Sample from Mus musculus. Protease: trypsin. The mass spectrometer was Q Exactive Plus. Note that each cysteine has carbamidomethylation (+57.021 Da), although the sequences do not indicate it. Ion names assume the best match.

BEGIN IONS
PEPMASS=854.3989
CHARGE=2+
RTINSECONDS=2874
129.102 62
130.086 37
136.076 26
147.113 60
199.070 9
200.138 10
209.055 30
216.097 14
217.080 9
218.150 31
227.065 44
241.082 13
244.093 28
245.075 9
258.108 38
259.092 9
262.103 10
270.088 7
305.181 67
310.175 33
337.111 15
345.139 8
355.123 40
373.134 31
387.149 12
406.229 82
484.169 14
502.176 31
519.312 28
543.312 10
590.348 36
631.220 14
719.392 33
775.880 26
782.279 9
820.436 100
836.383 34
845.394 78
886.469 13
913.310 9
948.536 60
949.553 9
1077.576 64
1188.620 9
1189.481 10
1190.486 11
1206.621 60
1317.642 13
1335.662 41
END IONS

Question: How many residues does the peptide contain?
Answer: The peptide is 15 residues long.

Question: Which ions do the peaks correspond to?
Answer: 147.113 (y1), 218.150 (y2), 305.181 (y3), 406.229 (y4), 519.312 (y5), 590.348 (y6), 719.392 (y7), 820.436 (y8), 948.536 (y9), 1077.576 (y10), 1206.621 (y11), 1335.662 (y12), 775.880 (y14^2), 245.075 (b2), 373.134 (b3), 502.176 (b4), 631.220 (b5), 1189.481 (b10), 129.102 (y1-H2O), 130.086 (y1-NH3), 200.138 (y2-H2O), 1188.620 (y11-H2O), 1317.642 (y12-H2O), 227.065 (b2-H2O), 355.123 (b3-H2O), 484.169 (b4-H2O), 217.080 (a2), 345.139 (a3), 845.394 (precursor-H2O^2), 216.097 (internal SQ), 241.082 (internal EE-H2O), 258.108 (internal QE), 259.092 (internal EE), 387.149 (internal QEE), 1190.486 (b10+i)

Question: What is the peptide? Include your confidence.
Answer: (+42.01)-DSQEEEKTEALTSAK
Confidence in the match: fairly confident, 90%

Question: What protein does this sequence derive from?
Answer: Gelsolin (Gsn, P13020), residues 712 to 726; number of other genes with the same peptide: 1.

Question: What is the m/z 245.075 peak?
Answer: That's b2 at m/z 245.075, in other words the first 2 residues (DS), charge 1+.

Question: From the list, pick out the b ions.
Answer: b2, b3, b4, b5 and b10.